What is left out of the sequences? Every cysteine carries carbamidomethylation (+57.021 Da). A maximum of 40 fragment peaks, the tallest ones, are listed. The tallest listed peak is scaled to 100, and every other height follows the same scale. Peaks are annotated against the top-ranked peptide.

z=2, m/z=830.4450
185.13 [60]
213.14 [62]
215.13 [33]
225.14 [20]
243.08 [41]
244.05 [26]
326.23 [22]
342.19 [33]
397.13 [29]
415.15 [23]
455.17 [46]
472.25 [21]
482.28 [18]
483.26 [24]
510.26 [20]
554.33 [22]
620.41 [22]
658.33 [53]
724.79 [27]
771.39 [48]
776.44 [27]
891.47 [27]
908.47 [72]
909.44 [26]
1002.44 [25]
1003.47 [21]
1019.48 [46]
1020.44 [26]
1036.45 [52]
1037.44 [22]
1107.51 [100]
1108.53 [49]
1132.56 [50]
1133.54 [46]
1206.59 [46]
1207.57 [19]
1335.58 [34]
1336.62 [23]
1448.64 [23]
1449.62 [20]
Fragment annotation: 483.26 [y4] | 620.41 [y5] | 776.44 [y7] | 891.47 [y8] | 1019.48 [y9] | 1132.56 [y10] | 243.08 [b2] | 415.15 [b4] | 1002.44 [y9-NH3] | 225.14 [b2-H2O] | 397.13 [b4-H2O] | 215.13 [a2] | 510.26 [b5-H2O or y9²⁺] | 1020.44 [y9+i]
Peptide matches:
1. ELDGIIQDGVHNITK[Label:13C(6)15N(2)] | 0.99
Modified residues: a heavy SILAC label on K15; Calculated mass: 1658.8719 Da; Mass error: +2.1 ppm; Explained intensity: 29%; Bonds covered: 8 of 14; Protein: ATP-dependent RNA helicase SUPV3L1, mitochondrial (SUPV3L1, Q8IYB8); Protein positions: 661-675; Protein's organism: Homo sapiens; Neutral mass: 1658.875 Da; Order not fixed by the main ion series: E1-L2, D3-G4, G9-V10, N12-K15

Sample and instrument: The sample is from Homo sapiens. MS instrument: Orbitrap Fusion. Fragment tolerance: 0.5 m/z.